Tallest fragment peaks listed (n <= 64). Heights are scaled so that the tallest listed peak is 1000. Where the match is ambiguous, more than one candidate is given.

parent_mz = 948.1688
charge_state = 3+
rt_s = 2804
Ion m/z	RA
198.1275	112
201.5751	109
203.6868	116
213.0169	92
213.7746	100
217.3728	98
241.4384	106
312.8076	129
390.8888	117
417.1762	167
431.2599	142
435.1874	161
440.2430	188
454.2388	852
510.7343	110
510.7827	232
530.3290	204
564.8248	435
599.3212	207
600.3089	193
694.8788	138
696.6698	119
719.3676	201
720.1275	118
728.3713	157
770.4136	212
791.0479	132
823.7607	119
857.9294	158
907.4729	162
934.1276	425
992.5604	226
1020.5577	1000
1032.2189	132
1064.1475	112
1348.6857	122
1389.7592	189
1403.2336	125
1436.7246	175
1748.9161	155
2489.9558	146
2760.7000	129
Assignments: 431.2599 [y4] | 435.1874 [int. PSYS] | 454.2388 [b8 2+] | 510.7827 [b9 2+] | 530.3290 [y5] | 564.8248 [y10 2+] | 599.3212 [int. PQM(ox)II] | 600.3089 [b5] | 694.8788 [y12 2+] | 770.4136 [b7] | 857.9294 [b15 2+] | 907.4729 [b8] | 992.5604 [a9] | 1020.5577 [b9] | 1348.6857 [b24 2+] | 1436.7246 [b13-H2O]
Proposed sequence: TLNRN(deam)GLHLPSYSPYPQM(ox)IIVVQGK
Estimated confidence: 85%
Also possible: TLN(deam)RNGLHLPSYSPYPQM(ox)IIVVQGK (5%)
Localization is not certain.
Neutral mass: 2841.485 Da
Residues whose order the peaks leave open: T1-N5, G6-L7, P10-S13, P14-Y15, P16-I20, V22-G24

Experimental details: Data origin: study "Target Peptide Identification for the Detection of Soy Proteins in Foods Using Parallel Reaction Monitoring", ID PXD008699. organism=Glycine max. Experimental condition: material: seed (soy ingredient); extract: Tris-HCl urea DTT PVPP buffer, tryptic digest. Peptides were produced with trypsin as the protease. MS/MS on Q Exactive, fragmentation by HCD.